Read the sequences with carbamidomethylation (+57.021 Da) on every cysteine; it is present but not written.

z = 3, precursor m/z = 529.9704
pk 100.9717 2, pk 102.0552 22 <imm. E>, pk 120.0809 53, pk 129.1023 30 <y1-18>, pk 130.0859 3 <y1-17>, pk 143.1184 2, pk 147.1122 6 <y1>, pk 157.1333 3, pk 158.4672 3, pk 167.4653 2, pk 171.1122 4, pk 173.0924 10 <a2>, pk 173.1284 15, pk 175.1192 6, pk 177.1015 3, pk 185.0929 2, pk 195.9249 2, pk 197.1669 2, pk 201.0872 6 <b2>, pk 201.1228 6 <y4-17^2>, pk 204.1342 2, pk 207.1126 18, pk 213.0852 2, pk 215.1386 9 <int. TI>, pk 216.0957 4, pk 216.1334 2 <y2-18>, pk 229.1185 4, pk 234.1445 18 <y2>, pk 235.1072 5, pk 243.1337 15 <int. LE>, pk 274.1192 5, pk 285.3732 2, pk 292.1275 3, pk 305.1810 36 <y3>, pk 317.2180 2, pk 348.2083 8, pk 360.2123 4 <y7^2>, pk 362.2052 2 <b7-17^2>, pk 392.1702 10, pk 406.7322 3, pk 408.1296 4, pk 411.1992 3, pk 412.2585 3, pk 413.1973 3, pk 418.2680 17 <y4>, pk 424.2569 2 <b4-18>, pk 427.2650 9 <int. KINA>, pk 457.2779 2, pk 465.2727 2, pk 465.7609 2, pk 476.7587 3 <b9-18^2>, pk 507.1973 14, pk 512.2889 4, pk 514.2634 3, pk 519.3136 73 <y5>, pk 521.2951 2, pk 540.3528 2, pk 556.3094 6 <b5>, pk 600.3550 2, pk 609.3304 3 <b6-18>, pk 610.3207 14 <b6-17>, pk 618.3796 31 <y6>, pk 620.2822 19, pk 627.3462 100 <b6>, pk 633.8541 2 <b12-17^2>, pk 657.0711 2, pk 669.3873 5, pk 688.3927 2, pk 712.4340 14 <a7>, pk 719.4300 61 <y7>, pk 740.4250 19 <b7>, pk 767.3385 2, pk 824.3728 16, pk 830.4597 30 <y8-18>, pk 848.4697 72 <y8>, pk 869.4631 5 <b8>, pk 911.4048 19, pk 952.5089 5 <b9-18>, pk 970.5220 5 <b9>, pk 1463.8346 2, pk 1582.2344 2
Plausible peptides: {"AEKINALETVTIASK": 0.99}
Modifications: none
Chemical formula: C69H122N18O24
Cleavages seen: 11 of 14
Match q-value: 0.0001
Taxon: Escherichia coli
Residues the ladder does not order: A1-E2, K3-N5

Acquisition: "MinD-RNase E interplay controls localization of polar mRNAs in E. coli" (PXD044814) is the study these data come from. Sampled organism(s): Escherichia coli. The sample: strain: chi1488 (minicell-producing); material: minicells (cell poles); extract: anti-GFP pull-down of MS2-GFP-bound RNA, on-bead tryptic digest. The digesting enzyme was trypsin. Acquisition was done on Q Exactive Plus. Fragment peaks have been charge-reduced to 1+ wherever their charge could be determined.